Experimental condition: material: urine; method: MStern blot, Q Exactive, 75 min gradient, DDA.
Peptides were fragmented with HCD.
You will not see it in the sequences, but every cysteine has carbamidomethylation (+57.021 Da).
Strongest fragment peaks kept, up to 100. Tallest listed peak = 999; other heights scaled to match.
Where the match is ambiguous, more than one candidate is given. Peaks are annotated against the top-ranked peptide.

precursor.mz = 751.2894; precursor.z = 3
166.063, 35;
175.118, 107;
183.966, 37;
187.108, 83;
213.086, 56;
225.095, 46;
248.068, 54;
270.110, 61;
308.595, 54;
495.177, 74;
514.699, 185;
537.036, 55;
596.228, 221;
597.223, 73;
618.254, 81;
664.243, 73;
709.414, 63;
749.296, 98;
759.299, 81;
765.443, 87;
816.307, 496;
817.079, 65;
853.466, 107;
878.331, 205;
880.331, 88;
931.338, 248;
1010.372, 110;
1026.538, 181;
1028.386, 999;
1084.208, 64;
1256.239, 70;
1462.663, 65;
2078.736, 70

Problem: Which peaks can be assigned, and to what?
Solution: 175.12 y1; 187.11 a2; 213.09 internal-PD; 248.07 internal-SC; 270.11 internal-PDG; 495.18 y3; 514.70 y8++; 596.23 y4; 618.25 b5; 749.30 b6; 759.30 y5; 816.31 y6; 878.33 b7; 931.34 y7; 1010.37 y8-H2O; 1028.39 y8

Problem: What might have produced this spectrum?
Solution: DVKCDMEVSCPDGYTCCR - very high

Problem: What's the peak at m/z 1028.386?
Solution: m/z 1028.386: y8, the last 8 residues (PDGYTCCR), charge 1+.